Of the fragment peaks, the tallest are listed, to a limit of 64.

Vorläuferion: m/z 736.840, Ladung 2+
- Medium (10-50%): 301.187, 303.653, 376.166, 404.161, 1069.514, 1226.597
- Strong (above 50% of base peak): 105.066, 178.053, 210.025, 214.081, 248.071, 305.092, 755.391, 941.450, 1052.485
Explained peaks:
b3: 305.092
y7: 755.391
y9: 941.450
y10-NH3: 1052.485
b2: 248.071
a4: 376.166
y3: 301.187
y10: 1069.514
b4: 404.161
Hits:
* SC(+57.02)GVQGEPDELGPK (confidence 90%)
Mods: carbamidomethylation on C2 | Chemical formula: C60H97N17O24S | Bond coverage: 6 of 13 | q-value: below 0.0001 | Source protein: Luciferase-like domain-containing protein (RAM_11815, A0A9R0NUG8) | Protein positions: 211-224 | Taxon: Amycolatopsis mediterranei | Precursor neutral mass: 1471.665 Da | Order not fixed by the main ion series: S1-C2, G6-E7, P8-L11, G12-K14

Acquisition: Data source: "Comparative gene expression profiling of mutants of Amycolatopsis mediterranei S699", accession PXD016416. Sample source (organism): Amycolatopsis mediterranei S699. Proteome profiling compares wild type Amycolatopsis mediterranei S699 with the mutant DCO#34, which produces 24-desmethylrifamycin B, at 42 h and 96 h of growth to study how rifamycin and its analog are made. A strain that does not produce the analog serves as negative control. The sample: material: cells. Enzymatic digestion was performed using trypsin. The data come from Q Exactive.